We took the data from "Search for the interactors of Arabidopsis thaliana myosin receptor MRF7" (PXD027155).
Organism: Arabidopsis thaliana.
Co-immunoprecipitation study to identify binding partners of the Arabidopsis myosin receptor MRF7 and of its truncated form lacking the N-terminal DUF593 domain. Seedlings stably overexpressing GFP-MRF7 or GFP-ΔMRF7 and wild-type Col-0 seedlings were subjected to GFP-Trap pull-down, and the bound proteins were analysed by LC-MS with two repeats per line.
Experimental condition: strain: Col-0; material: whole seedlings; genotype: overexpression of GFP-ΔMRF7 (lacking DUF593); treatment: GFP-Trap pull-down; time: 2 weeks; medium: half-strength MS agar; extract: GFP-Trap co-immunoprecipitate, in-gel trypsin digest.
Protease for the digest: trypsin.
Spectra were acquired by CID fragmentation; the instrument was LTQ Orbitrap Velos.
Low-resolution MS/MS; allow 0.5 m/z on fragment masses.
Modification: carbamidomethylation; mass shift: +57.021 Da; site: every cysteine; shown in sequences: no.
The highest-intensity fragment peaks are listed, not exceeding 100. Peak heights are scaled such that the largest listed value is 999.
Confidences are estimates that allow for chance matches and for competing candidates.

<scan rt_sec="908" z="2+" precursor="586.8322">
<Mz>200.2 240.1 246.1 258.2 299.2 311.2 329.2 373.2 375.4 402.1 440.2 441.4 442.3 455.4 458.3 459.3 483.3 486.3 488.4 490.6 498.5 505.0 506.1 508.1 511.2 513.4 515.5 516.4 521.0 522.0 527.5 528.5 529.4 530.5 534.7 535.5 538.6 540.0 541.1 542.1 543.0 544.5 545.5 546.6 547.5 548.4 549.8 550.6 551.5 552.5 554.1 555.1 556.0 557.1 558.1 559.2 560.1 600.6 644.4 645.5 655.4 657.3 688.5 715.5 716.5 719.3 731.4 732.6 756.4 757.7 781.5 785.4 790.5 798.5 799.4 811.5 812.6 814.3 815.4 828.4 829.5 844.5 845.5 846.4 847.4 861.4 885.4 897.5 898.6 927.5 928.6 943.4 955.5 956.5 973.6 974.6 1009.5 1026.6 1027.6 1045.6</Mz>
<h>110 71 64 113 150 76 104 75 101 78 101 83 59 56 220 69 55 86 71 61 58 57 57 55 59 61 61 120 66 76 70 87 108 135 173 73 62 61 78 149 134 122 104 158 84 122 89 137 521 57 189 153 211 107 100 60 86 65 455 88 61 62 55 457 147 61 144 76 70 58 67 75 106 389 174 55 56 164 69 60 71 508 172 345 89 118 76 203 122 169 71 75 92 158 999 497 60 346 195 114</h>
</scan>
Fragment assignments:
y2 +VK: 246.1
y6: 644.4
y7 +A: 715.5
y8 +E: 844.5
y9 +E: 973.6
y10 2+ +K: 551.5
b2 +AK: 200.2
b3 +E: 329.2
b5 +EA: 529.4
b8 +GEV: 814.3
b9 +I: 927.5
b10 +V: 1026.6
y9-H2O: 955.5
b3-H2O: 311.2
b4-H2O: 440.2
b5-H2O: 511.2
b10-NH3: 1009.5
b4 or y4: 458.3
y6 13C: 645.5
y7 13C: 716.5
b8 13C: 815.4
y8 13C: 845.5
b9 13C: 928.6
y9 13C: 974.6
b10 13C: 1027.6
Proposed peptide: AKEEAGEVIVK (near certain)
Explained intensity: 44%; Residues the ladder does not order: G6-V8